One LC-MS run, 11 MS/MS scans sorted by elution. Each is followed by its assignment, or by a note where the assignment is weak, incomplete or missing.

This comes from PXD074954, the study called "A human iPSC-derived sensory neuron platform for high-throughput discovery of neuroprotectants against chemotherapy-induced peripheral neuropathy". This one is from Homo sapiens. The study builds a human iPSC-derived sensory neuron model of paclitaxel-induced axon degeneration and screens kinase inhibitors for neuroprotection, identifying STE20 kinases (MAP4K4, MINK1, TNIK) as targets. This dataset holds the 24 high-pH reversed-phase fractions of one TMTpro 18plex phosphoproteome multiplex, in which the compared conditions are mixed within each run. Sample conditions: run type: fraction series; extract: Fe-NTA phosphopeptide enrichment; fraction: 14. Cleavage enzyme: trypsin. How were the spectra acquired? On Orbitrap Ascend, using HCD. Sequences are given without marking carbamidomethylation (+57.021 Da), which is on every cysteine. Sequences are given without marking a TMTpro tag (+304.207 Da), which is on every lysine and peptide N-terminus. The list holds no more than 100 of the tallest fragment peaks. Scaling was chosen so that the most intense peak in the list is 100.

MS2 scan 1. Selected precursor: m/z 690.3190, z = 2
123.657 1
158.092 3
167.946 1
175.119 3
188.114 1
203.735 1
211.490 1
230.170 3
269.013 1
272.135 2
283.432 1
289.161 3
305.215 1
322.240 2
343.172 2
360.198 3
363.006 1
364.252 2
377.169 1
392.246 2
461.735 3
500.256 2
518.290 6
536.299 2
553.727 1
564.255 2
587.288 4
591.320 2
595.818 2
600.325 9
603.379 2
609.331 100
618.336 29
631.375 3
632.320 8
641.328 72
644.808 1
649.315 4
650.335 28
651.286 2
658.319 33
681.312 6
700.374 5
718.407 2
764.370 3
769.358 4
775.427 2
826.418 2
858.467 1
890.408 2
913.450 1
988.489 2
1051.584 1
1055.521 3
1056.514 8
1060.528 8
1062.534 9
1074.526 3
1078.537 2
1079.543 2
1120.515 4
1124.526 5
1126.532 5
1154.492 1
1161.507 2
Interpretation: SGS[Phospho]ISGM[Oxidation]AGGR
Confidence in the match: probable
Peaks accounted for: 175.119 (y1+) | 289.161 (y3+) | 360.198 (y4+) | 564.255 (y6+) | 651.286 (y7+) | 764.370 (y8+) | 392.246 (b1+) | 158.092 (y1-NH3+) | 272.135 (y3-NH3+) | 343.172 (y4-NH3+) | 500.256 (y6-CH4SO+) | 587.288 (y7-CH4SO+) | 700.374 (y8-CH4SO+) | 890.408 (y10-H3PO4+) | 518.290 (b3-H3PO4+) | 631.375 (b4-H3PO4+) | 718.407 (b5-H3PO4+) | 775.427 (b6-H3PO4+) | 364.252 (a1+) | 641.328 (prec-H3PO4++) | 658.319 (prec-CH4SO++) | 681.312 (prec-H2O++) | 305.215 (tag ion)

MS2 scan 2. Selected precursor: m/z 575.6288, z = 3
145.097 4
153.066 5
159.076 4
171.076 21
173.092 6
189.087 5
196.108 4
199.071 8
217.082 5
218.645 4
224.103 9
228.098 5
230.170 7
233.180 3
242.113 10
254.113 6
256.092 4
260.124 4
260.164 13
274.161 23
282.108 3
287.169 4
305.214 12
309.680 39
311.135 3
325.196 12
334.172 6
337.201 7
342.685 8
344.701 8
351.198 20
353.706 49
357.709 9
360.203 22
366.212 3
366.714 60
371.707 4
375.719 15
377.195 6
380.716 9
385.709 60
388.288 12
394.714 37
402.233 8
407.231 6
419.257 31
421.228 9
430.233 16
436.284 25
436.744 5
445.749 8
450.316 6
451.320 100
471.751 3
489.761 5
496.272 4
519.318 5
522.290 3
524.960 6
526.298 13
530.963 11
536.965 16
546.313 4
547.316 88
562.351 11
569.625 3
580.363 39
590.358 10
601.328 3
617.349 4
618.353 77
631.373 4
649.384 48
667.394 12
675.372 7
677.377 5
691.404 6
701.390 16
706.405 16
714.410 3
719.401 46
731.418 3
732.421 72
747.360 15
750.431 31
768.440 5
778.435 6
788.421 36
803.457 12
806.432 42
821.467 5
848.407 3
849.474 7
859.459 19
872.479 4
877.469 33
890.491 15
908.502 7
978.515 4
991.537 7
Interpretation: NQATSATS[Phospho]EK
Confidence in the match: confident
Peaks accounted for: 451.320 (y1+) | 580.363 (y2+) | 747.360 (y3+) | 848.407 (y4+) | 419.257 (b1+) | 547.316 (b2+) | 618.353 (b3+) | 719.401 (b4+) | 806.432 (b5+) | 877.469 (b6+) | 978.515 (b7+) | 562.351 (y2-H2O+) | 649.384 (y3-H3PO4+) | 325.196 (y3-H3PO4++) | 750.431 (y4-H3PO4+) | 375.719 (y4-H3PO4++) | 821.467 (y5-H3PO4+) | 908.502 (y6-H3PO4+) | 601.328 (b3-NH3+) | 701.390 (b4-H2O+) | 788.421 (b5-H2O+) | 859.459 (b6-H2O+) | 519.318 (a2+) | 590.358 (a3+) | 691.404 (a4+) | 778.435 (a5+) | 849.474 (a6+) | 569.625 (prec-H2O+++) | 145.097 (internal AT-CO) | 159.076 (internal SA) | 171.076 (internal TS-H2O) | 173.092 (internal AT) | 189.087 (internal TS) | 242.113 (internal ATS-H2O) | 260.124 (internal ATS) | 305.214 (tag ion)

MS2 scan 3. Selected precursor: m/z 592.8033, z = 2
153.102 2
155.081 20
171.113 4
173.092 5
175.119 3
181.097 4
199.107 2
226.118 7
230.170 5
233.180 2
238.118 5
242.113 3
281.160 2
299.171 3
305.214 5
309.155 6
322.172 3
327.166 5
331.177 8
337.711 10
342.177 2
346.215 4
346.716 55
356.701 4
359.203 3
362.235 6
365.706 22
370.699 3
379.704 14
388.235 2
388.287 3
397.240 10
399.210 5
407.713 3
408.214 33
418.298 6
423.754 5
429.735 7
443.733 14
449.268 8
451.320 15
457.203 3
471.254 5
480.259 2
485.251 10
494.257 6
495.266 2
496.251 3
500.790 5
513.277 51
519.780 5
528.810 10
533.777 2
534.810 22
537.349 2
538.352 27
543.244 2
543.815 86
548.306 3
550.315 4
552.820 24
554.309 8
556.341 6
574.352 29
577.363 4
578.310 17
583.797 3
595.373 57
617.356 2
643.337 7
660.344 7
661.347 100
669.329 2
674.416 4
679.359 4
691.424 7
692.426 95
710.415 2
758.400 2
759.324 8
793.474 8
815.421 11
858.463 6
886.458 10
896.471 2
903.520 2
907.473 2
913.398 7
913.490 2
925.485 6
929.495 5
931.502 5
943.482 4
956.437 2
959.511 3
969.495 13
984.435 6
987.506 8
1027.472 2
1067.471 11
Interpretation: LSS[Phospho]PGPSR
Confidence in the match: probable
Runners-up: LS[Phospho]SPGPSR, unlikely
Peaks accounted for under the best match: 175.119 (y1+) | 359.203 (y3+) | 513.277 (y5+) | 418.298 (b1+) | 342.177 (y3-NH3+) | 495.266 (y5-H2O+) | 496.251 (y5-NH3+) | 669.329 (y7-H3PO4+) | 574.352 (b3-H3PO4+) | 543.815 (prec-H3PO4++) | 583.797 (prec-H2O++) | 305.214 (tag ion)

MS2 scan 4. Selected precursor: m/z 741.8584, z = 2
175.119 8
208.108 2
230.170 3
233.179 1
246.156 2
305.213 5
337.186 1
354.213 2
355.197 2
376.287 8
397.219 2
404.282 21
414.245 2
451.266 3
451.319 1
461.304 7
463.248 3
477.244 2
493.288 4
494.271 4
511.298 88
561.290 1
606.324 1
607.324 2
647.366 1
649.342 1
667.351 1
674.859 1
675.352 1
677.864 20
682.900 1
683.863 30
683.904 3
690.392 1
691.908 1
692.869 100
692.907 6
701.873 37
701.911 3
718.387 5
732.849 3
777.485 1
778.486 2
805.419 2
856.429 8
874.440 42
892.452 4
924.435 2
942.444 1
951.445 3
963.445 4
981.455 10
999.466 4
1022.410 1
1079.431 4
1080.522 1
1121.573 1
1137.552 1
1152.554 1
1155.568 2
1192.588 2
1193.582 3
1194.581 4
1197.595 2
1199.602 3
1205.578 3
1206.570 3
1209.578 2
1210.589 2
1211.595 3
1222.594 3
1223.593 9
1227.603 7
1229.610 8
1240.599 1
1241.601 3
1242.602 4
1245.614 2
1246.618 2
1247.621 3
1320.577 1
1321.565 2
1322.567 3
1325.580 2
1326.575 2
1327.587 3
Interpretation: VGPCSS[Phospho]PPAAR
Confidence in the match: confident
Peaks accounted for: 175.119 (y1+) | 246.156 (y2+) | 414.245 (y4+) | 511.298 (y5+) | 1022.410 (y9+) | 1079.431 (y10+) | 404.282 (b1+) | 461.304 (b2+) | 718.387 (b4+) | 805.419 (b5+) | 397.219 (y4-NH3+) | 494.271 (y5-NH3+) | 667.351 (y7-H3PO4+) | 924.435 (y9-H3PO4+) | 981.455 (y10-H3PO4+) | 874.440 (b6-H3PO4+) | 376.287 (a1+) | 690.392 (a4+) | 692.869 (prec-H3PO4++) | 732.849 (prec-H2O++) | 337.186 (internal PPAA) | 305.213 (tag ion)

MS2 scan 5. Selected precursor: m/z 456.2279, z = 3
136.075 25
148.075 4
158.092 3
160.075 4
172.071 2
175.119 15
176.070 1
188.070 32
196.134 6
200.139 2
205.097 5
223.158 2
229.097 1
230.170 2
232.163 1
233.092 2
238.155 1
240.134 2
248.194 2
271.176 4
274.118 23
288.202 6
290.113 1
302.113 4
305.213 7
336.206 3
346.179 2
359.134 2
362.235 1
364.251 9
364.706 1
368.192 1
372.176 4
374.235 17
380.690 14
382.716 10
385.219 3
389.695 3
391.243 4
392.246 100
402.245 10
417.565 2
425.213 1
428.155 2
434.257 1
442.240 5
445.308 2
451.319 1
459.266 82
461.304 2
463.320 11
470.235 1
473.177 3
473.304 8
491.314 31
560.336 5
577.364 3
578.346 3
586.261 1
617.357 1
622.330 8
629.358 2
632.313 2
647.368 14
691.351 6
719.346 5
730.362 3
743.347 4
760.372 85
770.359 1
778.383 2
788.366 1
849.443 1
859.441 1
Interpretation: SVSS[Phospho]YGNIR
Confidence in the match: confident
Peaks accounted for: 175.119 (y1+) | 288.202 (y2+) | 402.245 (y3+) | 459.266 (y4+) | 622.330 (y5+) | 392.246 (b1+) | 491.314 (b2+) | 578.346 (b3+) | 158.092 (y1-NH3+) | 271.176 (y2-NH3+) | 385.219 (y3-NH3+) | 442.240 (y4-NH3+) | 691.351 (y6-H3PO4+) | 346.179 (y6-H3PO4++) | 778.383 (y7-H3PO4+) | 389.695 (y7-H3PO4++) | 473.304 (b2-H2O+) | 560.336 (b3-H2O+) | 647.368 (b4-H3PO4+) | 364.251 (a1+) | 463.320 (a2+) | 172.071 (internal GN) | 136.075 (imm Y) | 305.213 (tag ion)

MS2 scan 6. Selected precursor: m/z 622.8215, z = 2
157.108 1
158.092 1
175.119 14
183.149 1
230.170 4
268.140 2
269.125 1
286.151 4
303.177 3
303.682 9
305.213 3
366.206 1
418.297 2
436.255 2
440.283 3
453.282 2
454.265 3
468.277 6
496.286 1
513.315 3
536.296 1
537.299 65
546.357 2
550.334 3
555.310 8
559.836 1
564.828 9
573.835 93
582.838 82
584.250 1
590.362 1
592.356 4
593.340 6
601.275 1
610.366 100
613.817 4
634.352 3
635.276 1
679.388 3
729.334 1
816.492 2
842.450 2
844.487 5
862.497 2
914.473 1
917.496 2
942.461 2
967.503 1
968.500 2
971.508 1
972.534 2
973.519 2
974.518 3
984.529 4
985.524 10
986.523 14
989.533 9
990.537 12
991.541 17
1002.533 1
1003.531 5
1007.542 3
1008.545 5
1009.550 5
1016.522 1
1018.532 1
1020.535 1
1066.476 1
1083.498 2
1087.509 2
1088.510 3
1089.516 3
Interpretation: YS[Phospho]PPIQR
Confidence in the match: confident
Peaks accounted for: 175.119 (y1+) | 303.177 (y2+) | 513.315 (y4+) | 610.366 (y5+) | 468.277 (b1+) | 635.276 (b2+) | 942.461 (b5+) | 157.108 (y1-H2O+) | 158.092 (y1-NH3+) | 286.151 (y2-NH3+) | 496.286 (y4-NH3+) | 593.340 (y5-NH3+) | 679.388 (y6-H3PO4+) | 537.299 (b2-H3PO4+) | 634.352 (b3-H3PO4+) | 844.487 (b5-H3PO4+) | 440.283 (a1+) | 914.473 (a5+) | 573.835 (prec-H3PO4++) | 613.817 (prec-H2O++) | 436.255 (internal PPIQ) | 305.213 (tag ion)

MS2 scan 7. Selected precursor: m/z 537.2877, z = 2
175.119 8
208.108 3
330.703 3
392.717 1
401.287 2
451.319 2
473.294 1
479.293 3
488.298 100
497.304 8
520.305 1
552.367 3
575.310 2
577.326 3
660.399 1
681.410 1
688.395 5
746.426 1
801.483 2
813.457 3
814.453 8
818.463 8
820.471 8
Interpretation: GSGS[Phospho]LLR
Confidence in the match: possible
Runners-up: GS[Phospho]GSLLR, unlikely
Peaks accounted for under the best match: 175.119 (y1+) | 401.287 (y3+) | 575.310 (b4-H3PO4+) | 688.395 (b5-H3PO4+) | 801.483 (b6-H3PO4+) | 488.298 (prec-H3PO4++)

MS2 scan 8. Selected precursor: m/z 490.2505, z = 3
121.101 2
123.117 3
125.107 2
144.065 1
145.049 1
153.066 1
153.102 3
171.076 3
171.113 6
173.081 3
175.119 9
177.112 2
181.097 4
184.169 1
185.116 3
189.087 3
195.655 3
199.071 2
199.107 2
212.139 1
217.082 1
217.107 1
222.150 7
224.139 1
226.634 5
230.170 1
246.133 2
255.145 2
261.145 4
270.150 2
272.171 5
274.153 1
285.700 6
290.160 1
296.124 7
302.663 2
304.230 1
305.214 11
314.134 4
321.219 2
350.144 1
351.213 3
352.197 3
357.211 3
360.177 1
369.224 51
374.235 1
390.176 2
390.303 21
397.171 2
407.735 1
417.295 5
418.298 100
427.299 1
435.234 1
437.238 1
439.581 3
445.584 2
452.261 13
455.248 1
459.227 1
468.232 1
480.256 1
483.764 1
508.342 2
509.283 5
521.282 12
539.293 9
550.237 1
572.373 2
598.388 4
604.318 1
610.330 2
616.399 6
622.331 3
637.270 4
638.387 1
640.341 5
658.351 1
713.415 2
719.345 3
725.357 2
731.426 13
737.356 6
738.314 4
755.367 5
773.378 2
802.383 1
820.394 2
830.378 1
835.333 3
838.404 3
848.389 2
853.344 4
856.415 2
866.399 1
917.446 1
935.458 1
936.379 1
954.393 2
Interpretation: IPTDTST[Phospho]PPR
Confidence in the match: confident
Peaks accounted for: 175.119 (y1+) | 272.171 (y2+) | 369.224 (y3+) | 185.116 (y3++) | 550.237 (y4+) | 637.270 (y5+) | 738.314 (y6+) | 853.344 (y7+) | 954.393 (y8+) | 418.298 (b1+) | 616.399 (b3+) | 731.426 (b4+) | 255.145 (y2-NH3+) | 351.213 (y3-H2O+) | 352.197 (y3-NH3+) | 452.261 (y4-H3PO4+) | 226.634 (y4-H3PO4++) | 539.293 (y5-H3PO4+) | 270.150 (y5-H3PO4++) | 640.341 (y6-H3PO4+) | 755.367 (y7-H3PO4+) | 835.333 (y7-H2O+) | 856.415 (y8-H3PO4+) | 936.379 (y8-H2O+) | 598.388 (b3-H2O+) | 713.415 (b4-H2O+) | 390.303 (a1+) | 171.076 (internal TS-H2O) | 171.113 (internal PT-CO) | 181.097 (internal PT-H2O) | 189.087 (internal TS) | 199.071 (internal TD-H2O) | 199.107 (internal PT) | 217.082 (internal TD) | 296.124 (internal PTD-H2O) | 314.134 (internal PTD) | 305.214 (tag ion)

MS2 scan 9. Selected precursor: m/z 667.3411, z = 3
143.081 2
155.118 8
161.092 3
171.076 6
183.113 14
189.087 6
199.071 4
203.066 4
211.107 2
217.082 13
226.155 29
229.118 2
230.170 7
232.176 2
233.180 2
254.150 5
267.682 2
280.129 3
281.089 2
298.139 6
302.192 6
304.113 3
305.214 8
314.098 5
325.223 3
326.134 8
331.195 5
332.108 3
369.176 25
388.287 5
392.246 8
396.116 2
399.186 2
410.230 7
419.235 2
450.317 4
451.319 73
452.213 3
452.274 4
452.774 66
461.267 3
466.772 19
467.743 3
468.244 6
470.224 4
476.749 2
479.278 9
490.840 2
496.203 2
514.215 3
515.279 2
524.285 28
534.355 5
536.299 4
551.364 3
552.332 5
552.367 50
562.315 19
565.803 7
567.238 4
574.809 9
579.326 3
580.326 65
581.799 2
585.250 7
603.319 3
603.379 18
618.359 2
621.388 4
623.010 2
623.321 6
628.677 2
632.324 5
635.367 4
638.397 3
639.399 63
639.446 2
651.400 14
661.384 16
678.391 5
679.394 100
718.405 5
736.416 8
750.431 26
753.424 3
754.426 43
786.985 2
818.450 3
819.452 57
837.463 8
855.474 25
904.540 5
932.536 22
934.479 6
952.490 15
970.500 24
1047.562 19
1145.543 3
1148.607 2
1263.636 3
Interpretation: SSTVAS[Phospho]LDTDSTK
Confidence in the match: confident
Peaks accounted for: 451.319 (y1+) | 552.367 (y2+) | 639.399 (y3+) | 754.426 (y4+) | 855.474 (y5+) | 970.500 (y6+) | 392.246 (b1+) | 479.278 (b2+) | 580.326 (b3+) | 679.394 (b4+) | 750.431 (b5+) | 1145.543 (b8+) | 534.355 (y2-H2O+) | 267.682 (y2-H2O++) | 621.388 (y3-H2O+) | 736.416 (y4-H2O+) | 837.463 (y5-H2O+) | 419.235 (y5-H2O++) | 952.490 (y6-H2O+) | 476.749 (y6-H2O++) | 461.267 (b2-H2O+) | 562.315 (b3-H2O+) | 661.384 (b4-H2O+) | 819.452 (b6-H3PO4+) | 932.536 (b7-H3PO4+) | 1047.562 (b8-H3PO4+) | 1148.607 (b9-H3PO4+) | 1263.636 (b10-H3PO4+) | 552.332 (a3+) | 651.400 (a4+) | 161.092 (internal ST-CO) | 171.076 (internal ST-H2O) | 189.087 (internal ST) | 199.071 (internal DT-H2O) | 203.066 (internal DS) | 217.082 (internal DT) | 229.118 (internal LD) | 281.089 (internal S[Phospho]L) | 304.113 (internal TDS) | 314.098 (internal DTD-H2O) | 332.108 (internal DTD) | 396.116 (internal S[Phospho]LD) | 305.214 (tag ion)

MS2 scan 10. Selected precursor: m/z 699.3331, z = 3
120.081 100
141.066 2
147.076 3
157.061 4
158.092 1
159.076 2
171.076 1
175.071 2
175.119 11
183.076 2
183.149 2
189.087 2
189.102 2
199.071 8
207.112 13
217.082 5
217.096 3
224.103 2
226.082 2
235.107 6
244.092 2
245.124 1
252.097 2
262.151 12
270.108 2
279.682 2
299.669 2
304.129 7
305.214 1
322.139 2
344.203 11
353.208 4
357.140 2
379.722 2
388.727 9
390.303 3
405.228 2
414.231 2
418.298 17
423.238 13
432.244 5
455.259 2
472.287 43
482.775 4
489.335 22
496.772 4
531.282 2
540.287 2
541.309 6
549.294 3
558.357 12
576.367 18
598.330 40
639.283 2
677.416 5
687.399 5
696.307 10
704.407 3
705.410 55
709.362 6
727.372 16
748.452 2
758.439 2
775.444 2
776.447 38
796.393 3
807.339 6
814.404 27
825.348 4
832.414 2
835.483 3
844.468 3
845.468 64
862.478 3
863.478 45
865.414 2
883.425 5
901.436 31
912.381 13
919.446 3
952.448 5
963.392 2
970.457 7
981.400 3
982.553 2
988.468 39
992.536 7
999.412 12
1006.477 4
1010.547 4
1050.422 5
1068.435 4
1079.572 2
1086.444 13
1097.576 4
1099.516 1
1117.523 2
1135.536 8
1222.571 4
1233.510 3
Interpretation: IASEASFSSSEGS[Phospho]PLSR
Confidence in the match: confident
Peaks accounted for: 175.119 (y1+) | 262.151 (y2+) | 472.287 (y4+) | 639.283 (y5+) | 696.307 (y6+) | 825.348 (y7+) | 912.381 (y8+) | 999.412 (y9+) | 1086.444 (y10+) | 1233.510 (y11+) | 418.298 (b1+) | 489.335 (b2+) | 576.367 (b3+) | 705.410 (b4+) | 776.447 (b5+) | 863.478 (b6+) | 1010.547 (b7+) | 1097.576 (b8+) | 158.092 (y1-NH3+) | 245.124 (y2-NH3+) | 455.259 (y4-NH3+) | 541.309 (y5-H3PO4+) | 598.330 (y6-H3PO4+) | 299.669 (y6-H3PO4++) | 727.372 (y7-H3PO4+) | 807.339 (y7-H2O+) | 814.404 (y8-H3PO4+) | 901.436 (y9-H3PO4+) | 981.400 (y9-H2O+) | 988.468 (y10-H3PO4+) | 1068.435 (y10-H2O+) | 1135.536 (y11-H3PO4+) | 1222.571 (y12-H3PO4+) | 558.357 (b3-H2O+) | 687.399 (b4-H2O+) | 758.439 (b5-H2O+) | 845.468 (b6-H2O+) | 992.536 (b7-H2O+) | 1079.572 (b8-H2O+) | 390.303 (a1+) | 677.416 (a4+) | 748.452 (a5+) | 835.483 (a6+) | 982.553 (a7+) | 141.066 (internal AS-H2O) | 147.076 (internal SS-CO) | 157.061 (internal SS-H2O) | 159.076 (internal AS) | 175.071 (internal SS) | 189.087 (internal SE-CO) | 199.071 (internal SE-H2O) | 207.112 (internal SF-CO) | 217.082 (internal SE) | 217.096 (internal SF-H2O) | 235.107 (internal SF) | 304.129 (internal SFS-H2O) | 322.139 (internal SFS) | 120.081 (imm F) | 305.214 (tag ion)

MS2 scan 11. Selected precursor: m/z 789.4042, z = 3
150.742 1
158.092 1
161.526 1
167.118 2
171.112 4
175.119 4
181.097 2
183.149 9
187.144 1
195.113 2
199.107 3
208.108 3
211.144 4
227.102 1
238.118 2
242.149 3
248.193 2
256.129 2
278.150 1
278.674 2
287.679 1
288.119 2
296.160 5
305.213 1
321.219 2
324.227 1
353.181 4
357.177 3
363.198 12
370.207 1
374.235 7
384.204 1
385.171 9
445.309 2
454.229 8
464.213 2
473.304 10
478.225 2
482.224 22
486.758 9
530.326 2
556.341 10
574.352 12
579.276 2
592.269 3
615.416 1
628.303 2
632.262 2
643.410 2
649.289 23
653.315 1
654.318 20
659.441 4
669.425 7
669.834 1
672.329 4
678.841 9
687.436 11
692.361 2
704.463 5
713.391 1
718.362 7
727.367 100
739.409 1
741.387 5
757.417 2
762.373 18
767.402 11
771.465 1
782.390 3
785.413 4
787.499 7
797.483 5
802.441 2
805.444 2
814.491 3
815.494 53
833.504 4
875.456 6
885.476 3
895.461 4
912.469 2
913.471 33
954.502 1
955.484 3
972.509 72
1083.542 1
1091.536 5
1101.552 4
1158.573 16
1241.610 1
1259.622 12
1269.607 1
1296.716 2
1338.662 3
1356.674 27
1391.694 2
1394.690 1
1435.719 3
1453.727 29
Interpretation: S[Phospho]VTIQPPTGEPLLGNDSTR
Confidence in the match: confident
Peaks accounted for: 175.119 (y1+) | 363.198 (y3+) | 478.225 (y4+) | 592.269 (y5+) | 649.289 (y6+) | 762.373 (y7+) | 875.456 (y8+) | 972.509 (y9+) | 486.758 (y9++) | 1101.552 (y10+) | 1158.573 (y11+) | 1259.622 (y12+) | 1356.674 (y13+) | 678.841 (y13++) | 1453.727 (y14+) | 727.367 (y14++) | 672.329 (b3+) | 785.413 (b4+) | 913.471 (b5+) | 1394.690 (b10+) | 158.092 (y1-NH3+) | 632.262 (y6-NH3+) | 954.502 (y9-H2O+) | 955.484 (y9-NH3+) | 1083.542 (y10-H2O+) | 1241.610 (y12-H2O+) | 1338.662 (y13-H2O+) | 669.834 (y13-H2O++) | 1435.719 (y14-H2O+) | 718.362 (y14-H2O++) | 782.390 (y15-H2O++) | 473.304 (b2-H3PO4+) | 574.352 (b3-H3PO4+) | 654.318 (b3-H2O+) | 687.436 (b4-H3PO4+) | 767.402 (b4-H2O+) | 815.494 (b5-H3PO4+) | 895.461 (b5-H2O+) | 1296.716 (b10-H3PO4+) | 757.417 (a4+) | 885.476 (a5+) | 167.118 (internal PP-CO) | 171.112 (internal LG) | 181.097 (internal PT-H2O) | 183.149 (internal PL-CO) | 195.113 (internal PP) | 199.107 (internal PT) | 211.144 (internal PL) | 227.102 (internal EP) | 238.118 (internal PTG-H2O) | 242.149 (internal IQ) | 256.129 (internal PTG) | 278.150 (internal PPT-H2O) | 288.119 (internal TGE) | 296.160 (internal PPT) | 324.227 (internal PLL) | 353.181 (internal PPTG) | 385.171 (internal PTGE) | 482.224 (internal PPTGE) | 579.276 (internal PPTGEP) | 305.213 (tag ion)